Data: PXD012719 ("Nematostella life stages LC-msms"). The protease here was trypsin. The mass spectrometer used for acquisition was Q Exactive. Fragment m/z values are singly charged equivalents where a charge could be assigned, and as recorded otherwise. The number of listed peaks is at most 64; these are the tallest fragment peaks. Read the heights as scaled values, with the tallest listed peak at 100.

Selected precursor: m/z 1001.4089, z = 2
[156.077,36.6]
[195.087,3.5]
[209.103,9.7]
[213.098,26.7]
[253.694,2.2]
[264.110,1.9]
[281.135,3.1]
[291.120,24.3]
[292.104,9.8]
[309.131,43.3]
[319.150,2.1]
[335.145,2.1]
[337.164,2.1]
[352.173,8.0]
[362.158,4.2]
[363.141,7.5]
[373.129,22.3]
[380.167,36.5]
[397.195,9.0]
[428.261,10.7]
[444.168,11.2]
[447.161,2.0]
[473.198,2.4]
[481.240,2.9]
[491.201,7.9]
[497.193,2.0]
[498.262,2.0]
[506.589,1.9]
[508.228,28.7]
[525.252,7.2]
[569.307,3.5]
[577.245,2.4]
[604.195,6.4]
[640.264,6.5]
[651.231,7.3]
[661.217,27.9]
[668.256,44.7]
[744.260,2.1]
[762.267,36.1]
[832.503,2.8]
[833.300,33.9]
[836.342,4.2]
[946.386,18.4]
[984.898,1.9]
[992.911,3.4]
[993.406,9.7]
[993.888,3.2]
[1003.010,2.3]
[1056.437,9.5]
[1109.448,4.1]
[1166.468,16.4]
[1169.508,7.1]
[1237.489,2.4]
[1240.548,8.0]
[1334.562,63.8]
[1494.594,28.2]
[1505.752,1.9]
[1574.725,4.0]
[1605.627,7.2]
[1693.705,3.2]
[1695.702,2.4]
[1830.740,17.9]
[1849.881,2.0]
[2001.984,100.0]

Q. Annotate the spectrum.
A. y1 156.077; y2 213.098; y3 373.129; y4 444.168; y5 604.195; y6 661.217; y7 762.267; y8 833.300; y9 946.386; y10 1109.448; y11 1166.468; y13 1334.562; y14 1494.594; y16 1693.705; y17 1830.740; b3 309.131; b4 380.167; b5 508.228; b6 668.256; b8 836.342; b10 1056.437; b11 1169.508; b12 1240.548; y2-H2O 195.087; y7-H2O 744.260; y15-NH3 1605.627; b3-H2O 291.120; b3-NH3 292.104; b4-H2O 362.158; b4-NH3 363.141; b5-NH3 491.201; b6-NH3 651.231; a3 281.135; a4 352.173; a6 640.264; int(HA) 209.103; int(HAQ) 337.164; int(HAQC(+57.02)) 497.193

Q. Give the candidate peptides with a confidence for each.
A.
1) GNHAQC(+57.02)PAGYLATGC(+57.02)AC(+57.02)GH (prob. 0.99)

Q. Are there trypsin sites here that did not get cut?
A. Missed sites: 0.

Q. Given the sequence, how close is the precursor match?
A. Theoretical m/z = 1001.4093, thus error = -0.4 ppm.